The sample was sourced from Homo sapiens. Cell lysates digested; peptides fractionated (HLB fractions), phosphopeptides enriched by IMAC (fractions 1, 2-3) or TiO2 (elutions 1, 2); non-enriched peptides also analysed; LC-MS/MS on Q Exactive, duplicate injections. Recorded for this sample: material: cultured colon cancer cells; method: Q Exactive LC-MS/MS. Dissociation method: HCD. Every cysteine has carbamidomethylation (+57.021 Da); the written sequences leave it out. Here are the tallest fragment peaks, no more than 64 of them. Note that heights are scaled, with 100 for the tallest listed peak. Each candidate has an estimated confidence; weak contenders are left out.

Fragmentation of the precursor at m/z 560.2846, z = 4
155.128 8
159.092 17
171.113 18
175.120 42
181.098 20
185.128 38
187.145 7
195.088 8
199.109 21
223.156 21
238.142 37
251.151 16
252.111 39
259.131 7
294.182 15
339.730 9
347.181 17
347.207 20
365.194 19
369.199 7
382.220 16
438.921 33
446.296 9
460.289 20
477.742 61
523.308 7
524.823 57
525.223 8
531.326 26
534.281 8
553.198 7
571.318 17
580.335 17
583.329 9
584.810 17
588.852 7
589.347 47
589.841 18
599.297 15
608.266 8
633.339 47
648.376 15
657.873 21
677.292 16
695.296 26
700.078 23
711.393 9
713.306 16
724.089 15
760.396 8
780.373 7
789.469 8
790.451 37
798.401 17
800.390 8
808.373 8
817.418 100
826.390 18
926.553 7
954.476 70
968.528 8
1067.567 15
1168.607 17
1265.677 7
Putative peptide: HNLCTSLFPTIHGNDEVKR (99%)
Modified residues: only the fixed ones
Formula: C96H152N30O30S
Calculated mass: 2237.1011 Da
Source protein: DNA replication licensing factor MCM6 (MCM6, Q14566)
Residues: 348-366
Taxon: Homo sapiens
Neutral mass: 2237.109 Da
Fragment annotation: internal-PT-CO (171.113), y1 (175.120), internal-PT-H2O (181.098), internal-HG (195.088), internal-PT (199.109), internal-IH-CO (223.156), internal-IH (251.151), b2 (252.111), b3-H2O (347.181), b3 (365.194), y8++ (477.742), b4 (525.223), y4 (531.326), y9++ (534.281), y10++ (584.810), b5-H2O (608.266), y11++ (633.339), b6-H2O (695.296), b6 (713.306), y6 (760.396), y7-NH3 (800.390), b7-H2O (808.373), y7 (817.418), b7 (826.390), y8 (954.476), y9 (1067.567), y10 (1168.607)